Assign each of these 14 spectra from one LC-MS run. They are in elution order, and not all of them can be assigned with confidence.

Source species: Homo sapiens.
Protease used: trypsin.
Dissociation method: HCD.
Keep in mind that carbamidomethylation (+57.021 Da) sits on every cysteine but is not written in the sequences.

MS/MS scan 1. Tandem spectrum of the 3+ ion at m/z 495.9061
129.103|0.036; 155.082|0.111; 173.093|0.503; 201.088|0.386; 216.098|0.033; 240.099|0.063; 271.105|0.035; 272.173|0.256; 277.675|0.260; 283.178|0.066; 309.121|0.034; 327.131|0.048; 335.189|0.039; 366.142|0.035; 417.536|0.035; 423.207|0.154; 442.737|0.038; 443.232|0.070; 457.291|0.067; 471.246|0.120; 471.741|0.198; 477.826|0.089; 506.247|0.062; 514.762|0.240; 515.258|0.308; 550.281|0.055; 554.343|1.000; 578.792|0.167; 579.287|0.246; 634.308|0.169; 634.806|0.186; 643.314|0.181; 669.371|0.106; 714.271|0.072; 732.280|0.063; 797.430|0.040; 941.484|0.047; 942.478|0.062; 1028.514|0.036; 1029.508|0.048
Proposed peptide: AEQ(deam)GASGSQDPGKPR (99%)
Modified residues: deamidation on Q3
Elemental formula: C59H96N20O25
Theoretical neutral mass: 1484.6855 Da
Intensity explained: 72%
Matched peaks: 155.082 PG internal; 173.093 a2; 201.088 b2; 216.098 SQ internal; 272.173 y2; 277.675 y5²⁺; 283.178 PGK internal; 335.189 y6²⁺; 442.737 y8²⁺; 457.291 y4; 471.246 y9²⁺; 506.247 y10-NH3²⁺; 514.762 y10²⁺; 550.281 y11²⁺; 554.343 y5; 578.792 y12²⁺; 634.308 y13-H2O²⁺; 634.806 y13-NH3²⁺; 643.314 y13²⁺; 669.371 y6; 797.430 y7; 941.484 y9; 1028.514 y10

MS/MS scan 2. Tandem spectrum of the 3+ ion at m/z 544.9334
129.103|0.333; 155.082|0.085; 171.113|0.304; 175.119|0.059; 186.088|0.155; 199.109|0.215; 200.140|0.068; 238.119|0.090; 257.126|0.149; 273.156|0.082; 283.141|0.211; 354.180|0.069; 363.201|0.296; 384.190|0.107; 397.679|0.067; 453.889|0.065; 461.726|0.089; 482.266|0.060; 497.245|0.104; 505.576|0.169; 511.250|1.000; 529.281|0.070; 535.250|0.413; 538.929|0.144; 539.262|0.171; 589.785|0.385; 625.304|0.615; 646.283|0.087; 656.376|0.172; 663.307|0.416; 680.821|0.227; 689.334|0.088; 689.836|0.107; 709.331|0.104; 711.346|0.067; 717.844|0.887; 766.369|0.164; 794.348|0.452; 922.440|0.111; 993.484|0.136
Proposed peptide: TPGQAGQAKMQGDTSR (99%)
Modified residues: none
Elemental formula: C64H109N23O25S
Theoretical neutral mass: 1631.7686 Da
Intensity explained: 89%
Matched peaks: 155.082 PG internal; 171.113 a2; 175.119 y1; 186.088 GQ internal; 199.109 b2; 200.140 AK internal; 238.119 b3-H2O; 257.126 GQA internal; 283.141 PGQ internal; 354.180 PGQA internal; 363.201 y3; 384.190 b4; 397.679 y7²⁺; 461.726 y8²⁺; 497.245 y9²⁺; 511.250 y15³⁺; 535.250 y5; 538.929 prec-H2O³⁺; 539.262 prec-NH3³⁺; 589.785 y11²⁺; 625.304 y12²⁺; 646.283 y6-NH3; 663.307 y6; 680.821 y13-NH3²⁺; 689.334 y13²⁺; 689.836 y13²⁺ isotope; 709.331 y14-NH3²⁺; 711.346 b8; 717.844 y14²⁺; 766.369 y15²⁺; 794.348 y7; 922.440 y8; 993.484 y9

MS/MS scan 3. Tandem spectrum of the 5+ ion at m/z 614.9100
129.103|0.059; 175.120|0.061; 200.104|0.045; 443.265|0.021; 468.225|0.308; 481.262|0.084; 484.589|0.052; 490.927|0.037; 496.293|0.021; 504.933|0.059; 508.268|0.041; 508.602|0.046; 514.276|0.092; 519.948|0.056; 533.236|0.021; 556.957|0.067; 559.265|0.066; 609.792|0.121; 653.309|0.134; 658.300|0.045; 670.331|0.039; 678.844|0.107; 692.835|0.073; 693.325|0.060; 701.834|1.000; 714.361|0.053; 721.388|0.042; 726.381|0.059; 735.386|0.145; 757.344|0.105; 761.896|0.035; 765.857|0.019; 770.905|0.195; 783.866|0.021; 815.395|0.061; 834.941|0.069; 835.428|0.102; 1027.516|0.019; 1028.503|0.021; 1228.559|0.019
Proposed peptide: KDAKAPASEKGDGTLAQPSTSSQGPKGEGDR (90%)
Modified residues: none
Elemental formula: C125H208N40O50
Theoretical neutral mass: 3069.4963 Da
Intensity explained: 79%
Matched peaks: 175.120 y1; 200.104 AQ internal; 443.265 b4; 468.225 y14³⁺; 496.293 b5-H2O; 514.276 b16³⁺; 533.236 y5; 556.957 b17³⁺; 559.265 y11²⁺; 609.792 y12²⁺; 653.309 y13²⁺; 670.331 b14-NH3²⁺; 678.844 b14²⁺; 692.835 y14-H2O²⁺; 693.325 y14-NH3²⁺; 701.834 y14²⁺; 726.381 b15-H2O²⁺; 735.386 b15²⁺; 757.344 y15-NH3²⁺; 761.896 b16-H2O²⁺; 765.857 y15²⁺; 770.905 b16²⁺; 815.395 y8; 834.941 b17²⁺

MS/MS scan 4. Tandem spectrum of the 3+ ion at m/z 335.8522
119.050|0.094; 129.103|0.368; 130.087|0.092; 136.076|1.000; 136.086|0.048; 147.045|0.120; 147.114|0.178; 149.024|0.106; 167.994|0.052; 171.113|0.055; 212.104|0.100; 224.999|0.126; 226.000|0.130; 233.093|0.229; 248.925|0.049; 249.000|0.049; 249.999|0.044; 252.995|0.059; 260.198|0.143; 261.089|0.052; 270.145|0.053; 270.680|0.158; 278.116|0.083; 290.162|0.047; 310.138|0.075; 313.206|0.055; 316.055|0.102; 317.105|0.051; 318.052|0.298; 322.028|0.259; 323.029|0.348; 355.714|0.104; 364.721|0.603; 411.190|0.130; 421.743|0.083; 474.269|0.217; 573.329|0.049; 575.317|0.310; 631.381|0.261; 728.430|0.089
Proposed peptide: YNPNEKLK (99%)
Modified residues: none
Elemental formula: C45H72N12O14
Theoretical neutral mass: 1004.5291 Da
Intensity explained: 49%
Matched peaks: 129.103 y1-H2O; 130.087 y1-NH3; 136.076 immonium Y; 147.114 y1; 212.104 NP internal; 260.198 y2; 261.089 b2-NH3; 278.116 b2; 355.714 y6-H2O²⁺; 364.721 y6²⁺; 421.743 y7²⁺; 631.381 y5; 728.430 y6

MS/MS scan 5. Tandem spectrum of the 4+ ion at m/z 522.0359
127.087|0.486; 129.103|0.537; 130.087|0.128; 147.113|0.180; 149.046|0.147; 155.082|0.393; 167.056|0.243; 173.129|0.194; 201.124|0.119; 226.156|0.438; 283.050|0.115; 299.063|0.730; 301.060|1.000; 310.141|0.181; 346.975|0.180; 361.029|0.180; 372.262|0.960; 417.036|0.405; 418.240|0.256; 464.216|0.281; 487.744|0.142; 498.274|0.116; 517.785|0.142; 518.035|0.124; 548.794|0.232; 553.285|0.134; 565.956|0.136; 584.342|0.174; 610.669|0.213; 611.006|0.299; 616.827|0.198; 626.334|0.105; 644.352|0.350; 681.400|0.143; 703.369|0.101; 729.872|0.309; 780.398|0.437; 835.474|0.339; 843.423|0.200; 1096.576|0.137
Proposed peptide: GPTGERPLAAGKDPGPPDPKK (90%)
Modified residues: none
Elemental formula: C91H149N27O29
Theoretical neutral mass: 2084.1015 Da
Intensity explained: 46%
Matched peaks: 127.087 a2; 129.103 y1-H2O; 130.087 y1-NH3; 147.113 y1; 155.082 b2; 310.141 PPD internal; 372.262 y3; 418.240 y8²⁺; 464.216 PGPPD internal; 584.342 y5; 610.669 y18³⁺; 611.006 y18³⁺ isotope; 616.827 b13-H2O²⁺; 644.352 y19³⁺; 681.400 y6; 835.474 y8

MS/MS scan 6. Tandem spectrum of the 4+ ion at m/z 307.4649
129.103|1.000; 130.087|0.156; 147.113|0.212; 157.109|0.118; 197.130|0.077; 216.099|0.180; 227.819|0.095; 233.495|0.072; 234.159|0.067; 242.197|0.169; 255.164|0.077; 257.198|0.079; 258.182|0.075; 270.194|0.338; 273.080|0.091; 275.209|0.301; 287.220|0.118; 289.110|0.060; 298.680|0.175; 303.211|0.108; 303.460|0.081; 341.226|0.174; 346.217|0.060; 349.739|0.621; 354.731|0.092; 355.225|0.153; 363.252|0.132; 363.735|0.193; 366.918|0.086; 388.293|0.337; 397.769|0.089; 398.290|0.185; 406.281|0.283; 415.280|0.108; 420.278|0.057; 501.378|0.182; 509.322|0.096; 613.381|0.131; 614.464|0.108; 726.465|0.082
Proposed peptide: RLKSQILLKK (99%)
Modified residues: none
Elemental formula: C56H107N17O13
Theoretical neutral mass: 1225.8234 Da
Intensity explained: 69%
Matched peaks: 129.103 y1-H2O; 130.087 y1-NH3; 147.113 y1; 216.099 SQ internal; 234.159 b4-H2O²⁺; 242.197 a2; 257.198 y2-H2O; 258.182 y2-NH3; 270.194 b2; 275.209 y2; 298.680 b5-NH3²⁺; 303.211 prec-NH3⁴⁺; 303.460 prec-NH3⁴⁺ isotope; 354.731 b6-H2O²⁺; 355.225 b6-NH3²⁺; 363.252 y6-NH3²⁺; 363.735 b6²⁺; 388.293 y3; 398.290 b3; 415.280 y7²⁺; 420.278 b7²⁺; 501.378 y4; 613.381 b5; 614.464 y5; 726.465 b6

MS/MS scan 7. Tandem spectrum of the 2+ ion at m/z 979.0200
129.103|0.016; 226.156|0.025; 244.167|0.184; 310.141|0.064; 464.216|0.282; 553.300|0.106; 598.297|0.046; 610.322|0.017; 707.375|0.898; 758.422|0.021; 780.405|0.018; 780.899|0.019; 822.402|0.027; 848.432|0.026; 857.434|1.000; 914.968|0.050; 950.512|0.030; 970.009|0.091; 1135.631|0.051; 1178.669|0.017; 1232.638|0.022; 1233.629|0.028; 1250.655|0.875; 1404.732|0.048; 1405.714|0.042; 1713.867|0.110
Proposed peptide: GPTGERPLAAGKDPGPPDPK (90%)
Modified residues: none
Elemental formula: C85H137N25O28
Theoretical neutral mass: 1956.0065 Da
Intensity explained: 96%
Matched peaks: 129.103 y1-H2O; 226.156 y2-H2O; 244.167 y2; 310.141 PPD internal; 464.216 PGPPD internal; 553.300 y5; 598.297 b6; 610.322 y6; 707.375 y7; 758.422 y15²⁺; 822.402 y8; 848.432 b18-H2O²⁺; 857.434 b18²⁺; 950.512 b10; 970.009 prec-H2O²⁺; 1135.631 b12; 1232.638 b13-H2O; 1233.629 b13-NH3; 1250.655 b13; 1404.732 b15; 1713.867 b18

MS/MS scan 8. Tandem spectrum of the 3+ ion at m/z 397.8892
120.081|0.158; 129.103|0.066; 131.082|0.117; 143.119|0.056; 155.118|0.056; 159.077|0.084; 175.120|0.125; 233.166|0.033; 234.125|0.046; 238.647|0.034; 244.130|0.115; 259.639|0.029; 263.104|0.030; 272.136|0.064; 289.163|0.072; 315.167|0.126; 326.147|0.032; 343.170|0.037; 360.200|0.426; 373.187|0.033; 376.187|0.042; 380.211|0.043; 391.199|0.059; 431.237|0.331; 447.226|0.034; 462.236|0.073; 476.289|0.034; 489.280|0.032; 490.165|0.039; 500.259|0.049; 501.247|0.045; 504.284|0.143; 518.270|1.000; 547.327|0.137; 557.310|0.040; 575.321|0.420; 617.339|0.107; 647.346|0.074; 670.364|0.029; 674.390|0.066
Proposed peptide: KN(deam)FIAVSAANR (99%)
Modified residues: deamidation on N2
Elemental formula: C52H86N16O16
Theoretical neutral mass: 1190.6408 Da
Intensity explained: 84%
Matched peaks: 120.081 immonium F; 131.082 SA-CO internal; 159.077 SA internal; 175.120 y1; 244.130 b2; 259.639 y5²⁺; 263.104 N(deam)F internal; 272.136 y2-NH3; 289.163 y2; 343.170 y3-NH3; 360.200 y3; 373.187 b3-H2O; 376.187 N(deam)FI internal; 391.199 b3; 431.237 y4; 447.226 N(deam)FIA internal; 476.289 a4; 500.259 y5-H2O; 501.247 y5-NH3; 504.284 b4; 518.270 y5; 547.327 a5; 557.310 b5-H2O; 575.321 b5; 617.339 y6; 670.364 y7-H2O; 674.390 b6

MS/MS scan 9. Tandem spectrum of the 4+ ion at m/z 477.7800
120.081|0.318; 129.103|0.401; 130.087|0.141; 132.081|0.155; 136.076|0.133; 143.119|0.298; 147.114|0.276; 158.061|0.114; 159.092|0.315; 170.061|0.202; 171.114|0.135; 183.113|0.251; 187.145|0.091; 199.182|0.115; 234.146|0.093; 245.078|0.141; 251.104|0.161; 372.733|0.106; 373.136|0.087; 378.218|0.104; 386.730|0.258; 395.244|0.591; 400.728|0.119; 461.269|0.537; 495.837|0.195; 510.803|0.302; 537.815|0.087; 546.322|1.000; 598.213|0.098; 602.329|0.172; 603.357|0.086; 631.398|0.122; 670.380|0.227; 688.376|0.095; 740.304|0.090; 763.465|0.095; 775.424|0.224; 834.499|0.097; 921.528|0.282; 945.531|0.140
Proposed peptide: WKKNFIAVSAANRFKK (90%)
Modified residues: none
Elemental formula: C90H142N26O20
Theoretical neutral mass: 1907.0894 Da
Intensity explained: 52%
Matched peaks: 120.081 immonium F; 129.103 y1-H2O; 130.087 y1-NH3; 143.119 AV-CO internal; 147.114 y1; 159.092 immonium W; 171.114 AV internal; 400.728 b6-NH3²⁺; 461.269 y8²⁺; 510.803 y9²⁺; 537.815 b9²⁺; 546.322 y10²⁺; 763.465 y6; 834.499 y7; 921.528 y8

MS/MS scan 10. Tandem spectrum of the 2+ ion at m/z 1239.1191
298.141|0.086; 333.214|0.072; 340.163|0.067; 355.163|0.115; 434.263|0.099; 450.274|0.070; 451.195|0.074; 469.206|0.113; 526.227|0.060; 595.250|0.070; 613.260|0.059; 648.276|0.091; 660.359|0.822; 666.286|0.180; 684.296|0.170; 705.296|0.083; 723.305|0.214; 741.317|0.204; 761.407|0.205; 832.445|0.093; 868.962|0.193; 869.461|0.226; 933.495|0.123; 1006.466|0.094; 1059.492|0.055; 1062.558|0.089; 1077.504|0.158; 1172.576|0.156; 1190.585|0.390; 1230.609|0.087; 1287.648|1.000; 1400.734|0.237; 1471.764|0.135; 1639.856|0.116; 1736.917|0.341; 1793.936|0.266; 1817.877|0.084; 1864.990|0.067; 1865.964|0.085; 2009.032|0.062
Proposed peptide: GGGPAEGSAGPPAALPQQ(deam)TATPETSVK (55%); alternatively GGGPAEGSAGPPAALPQ(deam)QTATPETSVK (40%)
Positional isomers that this scan does not fully resolve.
Matched peaks (first sequence): 298.141 PAE internal; 333.214 y3; 340.163 b5; 355.163 PQQ(deam) internal; 434.263 y4; 450.274 PPAAL internal; 451.195 b6-H2O; 469.206 b6; 526.227 b7; 595.250 b8-H2O; 613.260 b8; 660.359 y6; 666.286 b9-H2O; 684.296 b9; 723.305 b10-H2O; 741.317 b10; 761.407 y7; 832.445 y8; 868.962 y17²⁺; 869.461 y17²⁺ isotope; 933.495 y9; 1006.466 b13; 1059.492 b14-H2O; 1077.504 b14; 1172.576 b15-H2O; 1190.585 b15; 1230.609 prec-NH3²⁺; 1287.648 b16; 1400.734 y13; 1471.764 y14; 1639.856 y16; 1736.917 y17; 1793.936 y18; 1817.877 b21; 1864.990 y19; 2009.032 y21

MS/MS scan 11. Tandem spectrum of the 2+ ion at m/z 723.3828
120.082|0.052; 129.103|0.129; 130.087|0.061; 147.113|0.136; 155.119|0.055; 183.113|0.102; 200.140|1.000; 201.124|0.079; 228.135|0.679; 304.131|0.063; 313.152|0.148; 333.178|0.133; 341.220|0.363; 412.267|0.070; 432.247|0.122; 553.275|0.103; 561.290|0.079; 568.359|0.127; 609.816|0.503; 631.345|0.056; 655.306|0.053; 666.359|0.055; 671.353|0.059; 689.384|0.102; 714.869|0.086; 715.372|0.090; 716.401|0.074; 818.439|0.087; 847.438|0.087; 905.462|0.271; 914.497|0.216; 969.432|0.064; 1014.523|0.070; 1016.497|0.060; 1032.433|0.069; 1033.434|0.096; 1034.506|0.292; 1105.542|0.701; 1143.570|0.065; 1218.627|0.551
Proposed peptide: NILAESQ(deam)KEVGEK (99%)
Modified residues: deamidation on Q7
Elemental formula: C61H104N16O24
Theoretical neutral mass: 1444.7409 Da
Intensity explained: 78%
Matched peaks: 129.103 y1-H2O; 130.087 y1-NH3; 147.113 y1; 200.140 a2; 228.135 b2; 333.178 y3; 341.220 b3; 432.247 y4; 553.275 y10²⁺; 561.290 y5; 609.816 y11²⁺; 666.359 y12²⁺; 689.384 y6; 714.869 prec-NH3²⁺; 715.372 prec-NH3²⁺ isotope; 905.462 y8; 1014.523 b9; 1016.497 y9-H2O; 1034.506 y9; 1105.542 y10; 1218.627 y11

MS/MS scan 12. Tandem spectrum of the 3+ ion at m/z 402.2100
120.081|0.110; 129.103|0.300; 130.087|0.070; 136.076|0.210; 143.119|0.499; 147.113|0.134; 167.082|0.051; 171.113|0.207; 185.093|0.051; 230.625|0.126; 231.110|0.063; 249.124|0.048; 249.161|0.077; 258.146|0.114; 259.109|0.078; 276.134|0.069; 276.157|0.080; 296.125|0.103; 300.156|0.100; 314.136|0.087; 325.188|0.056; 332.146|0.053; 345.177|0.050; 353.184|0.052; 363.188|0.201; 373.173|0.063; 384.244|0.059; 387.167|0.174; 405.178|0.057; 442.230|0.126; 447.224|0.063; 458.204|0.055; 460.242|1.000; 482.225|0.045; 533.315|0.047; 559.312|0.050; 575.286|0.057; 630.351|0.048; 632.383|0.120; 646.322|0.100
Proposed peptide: GIEFQAVPSEK (90%)
Modified residues: none
Elemental formula: C54H85N13O18
Theoretical neutral mass: 1203.6136 Da
Intensity explained: 80%
Matched peaks: 120.081 immonium F; 129.103 y1-H2O; 130.087 y1-NH3; 143.119 a2; 147.113 y1; 167.082 PS-H2O internal; 171.113 b2; 185.093 PS internal; 230.625 y4²⁺; 258.146 y2-H2O; 276.134 FQ internal; 276.157 y2; 296.125 PSE-H2O internal; 300.156 b3; 314.136 PSE internal; 345.177 y3-H2O; 363.188 y3; 387.167 EFQ-H2O internal; 405.178 EFQ internal; 442.230 y4-H2O; 447.224 b4; 460.242 y4; 559.312 y5; 575.286 b5; 630.351 y6; 646.322 b6

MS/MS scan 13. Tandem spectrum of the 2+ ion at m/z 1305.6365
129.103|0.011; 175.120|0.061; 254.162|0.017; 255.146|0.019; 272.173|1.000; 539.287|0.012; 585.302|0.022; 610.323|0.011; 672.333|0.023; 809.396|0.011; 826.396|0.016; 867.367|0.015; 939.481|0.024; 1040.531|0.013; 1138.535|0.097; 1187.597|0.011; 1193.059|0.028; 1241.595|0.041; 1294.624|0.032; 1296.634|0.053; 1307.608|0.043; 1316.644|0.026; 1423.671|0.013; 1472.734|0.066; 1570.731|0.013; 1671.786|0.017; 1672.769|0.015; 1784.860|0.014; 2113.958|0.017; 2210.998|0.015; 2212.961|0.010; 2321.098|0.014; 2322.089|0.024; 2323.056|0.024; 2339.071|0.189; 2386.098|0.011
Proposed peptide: KPPSEASELTFEGVPMTHSPTDPR (99%)
Modified residues: none
Elemental formula: C113H176N30O39S
Theoretical neutral mass: 2609.2432 Da
Intensity explained: 83%
Matched peaks: 175.120 y1; 254.162 y2-H2O; 255.146 y2-NH3; 272.173 y2; 539.287 b5; 585.302 y5; 610.323 b6; 672.333 y6; 809.396 y7; 826.396 b8; 939.481 b9; 1040.531 b10; 1138.535 y10; 1187.597 b11; 1193.059 y22²⁺; 1241.595 y23²⁺; 1294.624 y12; 1296.634 prec-H2O²⁺; 1316.644 b12; 1423.671 y13; 1472.734 b14; 1570.731 y14; 1671.786 y15; 1784.860 y16; 2321.098 b22-H2O; 2322.089 b22-H2O isotope

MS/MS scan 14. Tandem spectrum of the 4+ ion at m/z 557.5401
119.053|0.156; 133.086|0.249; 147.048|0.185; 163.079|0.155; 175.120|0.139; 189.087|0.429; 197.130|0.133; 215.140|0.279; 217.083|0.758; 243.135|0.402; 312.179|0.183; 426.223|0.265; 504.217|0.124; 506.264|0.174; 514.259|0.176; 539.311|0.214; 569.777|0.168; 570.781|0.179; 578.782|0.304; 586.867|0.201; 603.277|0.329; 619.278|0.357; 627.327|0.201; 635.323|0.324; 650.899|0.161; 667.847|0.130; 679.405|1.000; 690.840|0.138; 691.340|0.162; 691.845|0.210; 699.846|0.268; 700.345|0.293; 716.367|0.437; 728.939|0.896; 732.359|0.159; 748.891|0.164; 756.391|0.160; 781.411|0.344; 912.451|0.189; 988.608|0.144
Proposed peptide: DKEMVLLEIEVM(ox)NQLNHR (90%); alternatively DKEM(ox)VLLEIEVMNQLNHR (10%)
Positional isomers that this scan does not fully resolve.
Modified residues: oxidation on M12
Elemental formula: C94H159N27O31S2
Theoretical neutral mass: 2226.1137 Da
Intensity explained: 40%
Matched peaks (first sequence): 175.120 y1; 312.179 y2; 426.223 y3; 504.217 b4; 514.259 y8²⁺; 539.311 y4; 569.777 y9-H2O²⁺; 578.782 y9²⁺; 603.277 b5; 635.323 y10²⁺; 667.847 y11-CH4SO²⁺; 690.840 y11-H2O²⁺; 691.340 y11-NH3²⁺; 691.845 y11-NH3²⁺ isotope; 699.846 y11²⁺; 700.345 y11²⁺ isotope; 716.367 b6; 756.391 y12²⁺; 781.411 y6